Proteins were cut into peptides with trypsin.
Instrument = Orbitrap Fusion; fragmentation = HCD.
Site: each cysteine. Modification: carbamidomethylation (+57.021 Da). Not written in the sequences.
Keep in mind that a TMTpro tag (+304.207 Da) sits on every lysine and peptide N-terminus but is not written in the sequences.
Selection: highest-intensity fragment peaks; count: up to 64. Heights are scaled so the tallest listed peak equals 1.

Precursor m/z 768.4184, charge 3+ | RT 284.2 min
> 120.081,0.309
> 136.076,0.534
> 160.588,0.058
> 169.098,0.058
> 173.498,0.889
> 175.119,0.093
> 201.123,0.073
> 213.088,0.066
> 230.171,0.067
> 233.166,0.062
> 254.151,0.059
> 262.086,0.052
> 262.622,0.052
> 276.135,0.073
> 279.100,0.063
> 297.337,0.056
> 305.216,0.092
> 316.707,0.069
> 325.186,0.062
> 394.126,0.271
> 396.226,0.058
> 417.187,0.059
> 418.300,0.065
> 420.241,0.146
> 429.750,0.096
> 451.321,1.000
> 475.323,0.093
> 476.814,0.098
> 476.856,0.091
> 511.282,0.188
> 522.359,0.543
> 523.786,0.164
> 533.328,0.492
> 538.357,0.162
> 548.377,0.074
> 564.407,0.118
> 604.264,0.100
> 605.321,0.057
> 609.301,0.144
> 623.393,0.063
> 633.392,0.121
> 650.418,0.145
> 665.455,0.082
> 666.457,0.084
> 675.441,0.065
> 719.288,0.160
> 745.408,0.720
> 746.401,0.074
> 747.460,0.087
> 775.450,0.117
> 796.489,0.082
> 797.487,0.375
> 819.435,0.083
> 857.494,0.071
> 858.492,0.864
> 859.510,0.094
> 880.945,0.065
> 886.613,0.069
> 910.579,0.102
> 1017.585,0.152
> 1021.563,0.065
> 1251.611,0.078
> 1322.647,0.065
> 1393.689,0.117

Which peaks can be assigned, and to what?
451.321 → y1 +K
522.359 → y2 +A
650.418 → y3 +Q
797.487 → y4 +F
910.579 → y5 +I
420.241 → b1 +D
533.328 → b2 +I
745.408 → b4 +PD
858.492 → b5 +L
1021.563 → b6 +Y
1251.611 → b8 +DD
1322.647 → b9 +A
1393.689 → b10 +A
633.392 → y3-NH3
213.088 → internal-PD
276.135 → internal-FQ
279.100 → internal-YD
394.126 → internal-YDD
604.264 → internal-PDLYD
719.288 → internal-PDLYDD
120.081 → immonium F
136.076 → immonium Y
305.216 → cleaved tag

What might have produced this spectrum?
DIPDLYDDAAIFQAK [high, 99%]